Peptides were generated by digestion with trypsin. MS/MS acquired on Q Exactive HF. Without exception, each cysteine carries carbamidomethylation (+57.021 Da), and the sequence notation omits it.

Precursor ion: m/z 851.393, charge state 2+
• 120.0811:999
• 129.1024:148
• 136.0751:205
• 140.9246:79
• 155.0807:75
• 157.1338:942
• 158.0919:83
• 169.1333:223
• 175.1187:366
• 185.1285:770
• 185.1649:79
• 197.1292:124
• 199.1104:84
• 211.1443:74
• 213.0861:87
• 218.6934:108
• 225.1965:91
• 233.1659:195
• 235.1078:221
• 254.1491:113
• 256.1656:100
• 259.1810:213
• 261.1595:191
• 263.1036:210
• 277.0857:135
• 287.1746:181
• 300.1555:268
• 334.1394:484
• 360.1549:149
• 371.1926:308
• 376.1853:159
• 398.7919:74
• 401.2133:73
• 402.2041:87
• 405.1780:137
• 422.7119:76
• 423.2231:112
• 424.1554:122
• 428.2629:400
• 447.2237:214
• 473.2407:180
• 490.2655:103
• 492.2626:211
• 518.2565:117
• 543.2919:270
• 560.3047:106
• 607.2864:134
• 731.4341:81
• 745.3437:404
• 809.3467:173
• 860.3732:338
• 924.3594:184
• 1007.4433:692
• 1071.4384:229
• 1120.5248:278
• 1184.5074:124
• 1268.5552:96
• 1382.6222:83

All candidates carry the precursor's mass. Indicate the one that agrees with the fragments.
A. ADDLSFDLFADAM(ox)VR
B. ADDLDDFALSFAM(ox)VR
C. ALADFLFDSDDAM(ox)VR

Choose C, ALADFLFDSDDAM(ox)VR. Ion matches (b and y): 3 for A, 2 for B and 10 for C.

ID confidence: 99%
Identified fragments: y1 +R = 175.1187; y4 +AM(ox)V = 492.2626; y5 +D = 607.2864; y7 +SD = 809.3467; y7++ = 405.1780; y9 +FD = 1071.4384; b2 +AL = 185.1285; b3 +A = 256.1656; b4 +D = 371.1926; b5 +F = 518.2565; y1-NH3 = 158.0919; y4-CH4SO = 428.2629; y5-CH4SO = 543.2919; y7-CH4SO = 745.3437; y8-CH4SO = 860.3732; y9-CH4SO = 1007.4433; y10-CH4SO = 1120.5248; y12-CH4SO = 1382.6222; a2 = 157.1338; a5 = 490.2655; int(LAD) = 300.1555; int(ADF) = 334.1394; int(DFL) = 376.1853; int(LADF) = 447.2237; F immonium = 120.0811